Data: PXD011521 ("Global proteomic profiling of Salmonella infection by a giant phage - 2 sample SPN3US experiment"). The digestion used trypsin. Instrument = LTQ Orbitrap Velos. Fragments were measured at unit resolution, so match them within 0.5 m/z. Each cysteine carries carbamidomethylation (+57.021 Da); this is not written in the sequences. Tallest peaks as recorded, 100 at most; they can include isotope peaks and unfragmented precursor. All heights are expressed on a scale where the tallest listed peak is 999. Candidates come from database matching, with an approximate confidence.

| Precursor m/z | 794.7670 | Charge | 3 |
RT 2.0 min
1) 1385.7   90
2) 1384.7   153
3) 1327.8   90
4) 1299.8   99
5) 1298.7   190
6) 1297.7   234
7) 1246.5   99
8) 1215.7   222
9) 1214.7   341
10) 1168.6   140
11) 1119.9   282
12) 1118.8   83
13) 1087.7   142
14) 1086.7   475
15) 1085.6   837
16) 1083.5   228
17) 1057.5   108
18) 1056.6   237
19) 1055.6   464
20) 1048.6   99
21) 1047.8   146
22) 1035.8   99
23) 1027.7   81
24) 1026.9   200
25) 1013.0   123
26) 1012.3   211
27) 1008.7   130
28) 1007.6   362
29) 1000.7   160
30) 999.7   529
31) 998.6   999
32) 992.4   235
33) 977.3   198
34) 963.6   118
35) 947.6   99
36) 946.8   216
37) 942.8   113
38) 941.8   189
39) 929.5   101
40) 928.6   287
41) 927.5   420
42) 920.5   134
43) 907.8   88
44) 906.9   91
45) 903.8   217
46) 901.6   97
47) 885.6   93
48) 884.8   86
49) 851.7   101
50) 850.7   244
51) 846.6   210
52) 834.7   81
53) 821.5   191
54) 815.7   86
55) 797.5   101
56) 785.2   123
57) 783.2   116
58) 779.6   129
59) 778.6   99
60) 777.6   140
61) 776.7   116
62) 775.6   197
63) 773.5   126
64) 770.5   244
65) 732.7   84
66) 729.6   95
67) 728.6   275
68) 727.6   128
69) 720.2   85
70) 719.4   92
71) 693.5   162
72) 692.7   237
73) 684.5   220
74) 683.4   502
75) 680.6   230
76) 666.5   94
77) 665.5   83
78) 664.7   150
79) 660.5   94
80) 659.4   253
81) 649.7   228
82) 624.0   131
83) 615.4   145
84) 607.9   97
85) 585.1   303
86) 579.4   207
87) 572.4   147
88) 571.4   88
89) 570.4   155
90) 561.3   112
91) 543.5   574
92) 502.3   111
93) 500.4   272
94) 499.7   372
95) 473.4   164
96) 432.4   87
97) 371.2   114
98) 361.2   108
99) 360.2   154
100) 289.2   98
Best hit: IAQADALLMQLESPLESVLAAAK
Conf.: confident
Calculated monoisotopic mass: 2381.2876 Da; Bond coverage: 14 of 22; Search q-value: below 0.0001; Precursor neutral mass: 2381.279 Da
Fragment matches: 289.2 (y3); 360.2 (y4); 473.4 (y5); 499.7 (y10^2+); 543.5 (y11^2+); 572.4 (y6); 585.1 (b11^2+); 607.9 (y12^2+); 659.4 (y7); 660.5 (y7 isotope); 664.7 (y13^2+); 683.4 (b7); 684.5 (b7 isotope); 728.6 (y14^2+); 770.5 (y8-H2O); 850.7 (y16^2+); 901.6 (y9); 927.5 (b9); 928.6 (b9 isotope); 998.6 (y10); 999.7 (y10 isotope); 1012.3 (b19^2+); 1035.8 (y20^2+); 1047.8 (b20^2+); 1055.6 (b10); 1056.6 (b10 isotope); 1085.6 (y11); 1086.7 (y11 isotope); 1118.8 (b22^2+); 1168.6 (b11); 1214.7 (y12); 1215.7 (y12 isotope); 1297.7 (b12); 1298.7 (b12 isotope); 1327.8 (y13); 1384.7 (b13); 1385.7 (b13 isotope)